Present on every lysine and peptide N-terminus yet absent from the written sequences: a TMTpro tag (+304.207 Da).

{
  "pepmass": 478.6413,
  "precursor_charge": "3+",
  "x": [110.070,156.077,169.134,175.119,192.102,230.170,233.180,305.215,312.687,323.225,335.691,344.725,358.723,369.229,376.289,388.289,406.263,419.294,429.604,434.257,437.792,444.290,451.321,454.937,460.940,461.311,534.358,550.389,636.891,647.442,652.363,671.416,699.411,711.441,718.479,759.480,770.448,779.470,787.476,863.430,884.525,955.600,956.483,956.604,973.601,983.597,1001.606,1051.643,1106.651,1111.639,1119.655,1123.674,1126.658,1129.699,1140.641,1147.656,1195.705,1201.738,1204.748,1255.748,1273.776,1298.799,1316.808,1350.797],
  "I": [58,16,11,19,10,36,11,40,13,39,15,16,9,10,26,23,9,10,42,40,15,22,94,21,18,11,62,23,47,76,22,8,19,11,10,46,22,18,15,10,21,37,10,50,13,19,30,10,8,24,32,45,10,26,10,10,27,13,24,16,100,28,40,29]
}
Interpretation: RPSAAPVK 99%
Mods: only the fixed ones; Chemical formula: C52[13C]14H114N14[15N]4O16; Bond coverage: 5 of 7; Protein: Cytoskeleton-associated protein 5 (Ckap5, A2AGT5); Position in protein: 1426-1433; Protein's organism: Mus musculus; Precursor neutral mass: 1432.902 Da
Peak assignments: 305.215 -> whole tag, 358.723 -> b4^2+, 434.257 -> b6-NH3^2+, 451.321 -> y1, 550.389 -> y2, 647.442 -> y3, 699.411 -> b4-NH3, 718.479 -> y4, 759.480 -> a5, 770.448 -> b5-NH3, 787.476 -> b5, 884.525 -> b6, 955.600 -> a7, 973.601 -> y7, 983.597 -> b7

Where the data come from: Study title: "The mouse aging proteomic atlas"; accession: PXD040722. This one is from Mus musculus. Sample details: strain: C57BL/6J; genotype: wild type; mixed in run: ages 6, 15, 24 and 30 months. Digested with trypsin. These spectra were measured on Orbitrap Fusion Lumos.